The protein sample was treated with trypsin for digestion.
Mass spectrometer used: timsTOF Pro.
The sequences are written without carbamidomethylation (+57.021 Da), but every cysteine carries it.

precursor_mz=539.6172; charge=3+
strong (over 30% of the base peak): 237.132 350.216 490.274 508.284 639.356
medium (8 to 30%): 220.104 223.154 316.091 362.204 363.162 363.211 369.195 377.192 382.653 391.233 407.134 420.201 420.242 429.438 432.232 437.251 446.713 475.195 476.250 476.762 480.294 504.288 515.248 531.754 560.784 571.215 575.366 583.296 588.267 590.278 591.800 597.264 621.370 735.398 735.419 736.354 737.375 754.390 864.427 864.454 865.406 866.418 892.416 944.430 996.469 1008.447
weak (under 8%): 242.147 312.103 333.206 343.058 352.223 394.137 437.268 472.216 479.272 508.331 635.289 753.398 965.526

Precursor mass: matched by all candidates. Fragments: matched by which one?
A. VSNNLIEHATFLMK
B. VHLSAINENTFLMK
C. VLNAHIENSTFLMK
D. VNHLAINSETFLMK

VHLSAINENTFLMK, choice B. Counting the matched b and y ions gives 2 for A, 11 for B, 2 for C and 2 for D.

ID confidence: 99%
Matched peaks: 490.274 [b5-H2O] | 508.284 [b5] | 350.216 [b3] | 237.132 [b2] | 639.356 [y5] | 391.233 [y3] | 735.419 [b7] | 621.370 [b6] | 996.469 [y8] | 437.251 [b4] | 476.250 [internal NTFL] | 363.162 [internal NTF] | 531.754 [b10-NH3++] | 864.454 [b8] | 480.294 [a5] | 865.406 [y7-NH3] | 362.204 [internal TFL] | 735.398 [y6-H2O] | 864.427 [y7-H2O] | 753.398 [y6]